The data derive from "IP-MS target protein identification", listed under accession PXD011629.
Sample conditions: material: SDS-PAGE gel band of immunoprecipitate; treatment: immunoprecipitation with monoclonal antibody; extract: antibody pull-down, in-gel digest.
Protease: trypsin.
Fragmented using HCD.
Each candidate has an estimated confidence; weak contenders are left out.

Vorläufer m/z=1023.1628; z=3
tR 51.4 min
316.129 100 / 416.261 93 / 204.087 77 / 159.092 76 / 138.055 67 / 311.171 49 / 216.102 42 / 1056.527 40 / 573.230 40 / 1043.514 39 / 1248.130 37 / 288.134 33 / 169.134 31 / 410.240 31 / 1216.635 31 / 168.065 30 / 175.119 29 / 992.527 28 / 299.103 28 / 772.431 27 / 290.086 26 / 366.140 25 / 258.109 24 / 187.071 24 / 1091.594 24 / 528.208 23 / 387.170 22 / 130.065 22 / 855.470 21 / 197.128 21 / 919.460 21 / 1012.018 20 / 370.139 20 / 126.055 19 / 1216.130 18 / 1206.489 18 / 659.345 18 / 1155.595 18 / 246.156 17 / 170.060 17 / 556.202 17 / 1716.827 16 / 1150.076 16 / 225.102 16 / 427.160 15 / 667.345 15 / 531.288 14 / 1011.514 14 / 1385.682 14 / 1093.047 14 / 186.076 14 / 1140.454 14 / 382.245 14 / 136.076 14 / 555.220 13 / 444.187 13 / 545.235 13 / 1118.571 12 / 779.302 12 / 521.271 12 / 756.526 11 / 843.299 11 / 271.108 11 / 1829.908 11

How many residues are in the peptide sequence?
Residues: 28.

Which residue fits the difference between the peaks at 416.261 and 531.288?
Observed difference: 115.027. Matching residue: aspartate (D). Residue mass: 115.027.

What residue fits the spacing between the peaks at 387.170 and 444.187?
The gap comes to 57.017. The residue that fits is glycine (G), residue mass 57.021.

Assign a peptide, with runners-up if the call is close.
WEAGEPVNVGAQLTTETEVHM[+15.9949]LQDGIAR 99%

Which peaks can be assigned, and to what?
ion	m/z
y1+	175.119
y2+	246.156
y4+	416.261
y5+	531.288
y6+	659.345
y7+	772.431
y8+	919.460
y9+	1056.527
y10+	1155.595
y12+	1385.682
y15+	1716.827
y16+	1829.908
y19++	1043.514
y20++	1093.047
y21++	1150.076
y23++	1248.130
b2+	316.129
b3+	387.170
b4+	444.187
b5+	573.230
y8-CH4SO+	855.470
y9-CH4SO+	992.527
y10-CH4SO+	1091.594
y19-CH4SO++	1011.514
y23-CH4SO++	1216.130
b5-H2O+	555.220
a2+	288.134
a5+	545.235
internal PV-CO	169.134
internal GE	187.071
internal PV	197.128
internal EAG	258.109
internal PVN	311.171
internal PVNV	410.240
immonium W	159.092
y19-CH4SO++ iso1	1012.018
y23-CH4SO++ iso1	1216.635